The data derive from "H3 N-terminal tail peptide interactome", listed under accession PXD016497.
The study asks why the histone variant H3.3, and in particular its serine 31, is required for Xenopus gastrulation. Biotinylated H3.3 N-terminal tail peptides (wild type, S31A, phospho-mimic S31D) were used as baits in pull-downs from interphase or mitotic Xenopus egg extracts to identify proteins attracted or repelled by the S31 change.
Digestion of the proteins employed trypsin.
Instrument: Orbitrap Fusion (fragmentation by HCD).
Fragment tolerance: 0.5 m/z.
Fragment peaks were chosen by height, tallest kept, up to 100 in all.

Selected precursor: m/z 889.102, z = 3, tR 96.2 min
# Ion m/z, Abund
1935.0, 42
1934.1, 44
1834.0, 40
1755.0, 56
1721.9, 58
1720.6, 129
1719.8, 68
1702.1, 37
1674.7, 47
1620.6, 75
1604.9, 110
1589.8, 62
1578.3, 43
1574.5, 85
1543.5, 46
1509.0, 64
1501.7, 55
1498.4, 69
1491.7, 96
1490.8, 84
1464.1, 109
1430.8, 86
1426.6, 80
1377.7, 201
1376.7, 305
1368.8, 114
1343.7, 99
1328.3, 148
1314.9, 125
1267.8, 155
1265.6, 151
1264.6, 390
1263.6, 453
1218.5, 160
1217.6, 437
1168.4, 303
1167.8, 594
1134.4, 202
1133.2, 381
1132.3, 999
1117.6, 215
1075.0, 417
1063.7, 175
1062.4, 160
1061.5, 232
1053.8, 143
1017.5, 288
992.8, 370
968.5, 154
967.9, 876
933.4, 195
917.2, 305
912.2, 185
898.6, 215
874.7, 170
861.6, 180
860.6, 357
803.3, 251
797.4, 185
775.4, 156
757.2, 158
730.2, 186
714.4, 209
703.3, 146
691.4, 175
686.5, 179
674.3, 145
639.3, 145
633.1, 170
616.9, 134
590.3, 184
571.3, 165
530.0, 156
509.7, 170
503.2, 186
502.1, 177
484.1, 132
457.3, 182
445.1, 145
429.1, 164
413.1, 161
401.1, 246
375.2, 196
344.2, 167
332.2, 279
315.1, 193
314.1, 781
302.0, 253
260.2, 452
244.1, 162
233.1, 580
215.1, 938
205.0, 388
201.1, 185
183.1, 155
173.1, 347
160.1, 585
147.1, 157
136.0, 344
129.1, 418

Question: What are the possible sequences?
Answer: MTVADDVTLDDLIMAKDDLSGADIK (99%)

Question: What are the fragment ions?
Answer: 1132.3 y21^2, 215.1 b2-H2O, 967.9 y18^2, 314.1 b3-H2O, 1167.8 y22^2, 233.1 b2, 1263.6 y12, 260.2 y2, 1217.6 y23^2, 129.1 y1-H2O, 1075.0 y20^2, 1264.6 y12+i, 205.0 a2, 860.6 y16^2, 1376.7 y13, 917.2 y17^2, 1017.5 y19^2, 332.2 b3, 803.3 y15^2 or b15^2, 1061.5 y10 or b10, 714.4 b7-H2O, 1377.7 y13+i, 375.2 y3 or a4, 933.4 y9, 503.2 y5, 590.3 y6, 147.1 y1, 1267.8 y24^2, 703.3 y7, 1604.9 y15 or b15, 1719.8 y16, 1934.1 y18, 1935.0 y18+i